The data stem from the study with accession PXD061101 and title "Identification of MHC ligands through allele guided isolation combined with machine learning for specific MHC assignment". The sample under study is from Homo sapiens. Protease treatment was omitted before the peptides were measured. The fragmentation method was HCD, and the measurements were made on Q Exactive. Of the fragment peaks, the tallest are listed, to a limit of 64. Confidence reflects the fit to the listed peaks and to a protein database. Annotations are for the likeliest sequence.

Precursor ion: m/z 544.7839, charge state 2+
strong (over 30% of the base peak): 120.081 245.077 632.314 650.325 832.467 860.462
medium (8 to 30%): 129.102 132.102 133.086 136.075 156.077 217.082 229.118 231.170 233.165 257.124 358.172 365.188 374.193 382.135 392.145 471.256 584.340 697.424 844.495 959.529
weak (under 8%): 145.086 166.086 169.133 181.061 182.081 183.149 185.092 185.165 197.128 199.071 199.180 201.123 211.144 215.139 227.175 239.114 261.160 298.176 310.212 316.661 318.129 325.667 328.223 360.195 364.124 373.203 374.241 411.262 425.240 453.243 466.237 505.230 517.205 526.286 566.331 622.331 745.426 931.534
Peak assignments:
120.081: F immonium
156.077: y1
217.082: a2
239.114: y2-H2O
245.077: b2
257.124: y2
310.212: internal LLT-H2O
328.223: internal LLT
358.172: y3
374.241: internal FLL
392.145: b3
453.243: y4-H2O
471.256: y4
505.230: b4
566.331: y5-H2O
584.340: y5
697.424: y6
844.495: y7
Proposed sequence: DEFLLLTTH (prob. 99%)
Modified residues: none
Molecular formula: C50H77N11O16
Error: -1.6 ppm
Share of listed intensity explained: 36%
Bond coverage: 7 of 8
From protein: Elongator complex protein 1 (ELP1, O95163)
Residues: 648-656
Organism: Homo sapiens
Neutral mass: 1087.553 Da
Stretches of unproven order: D1-E2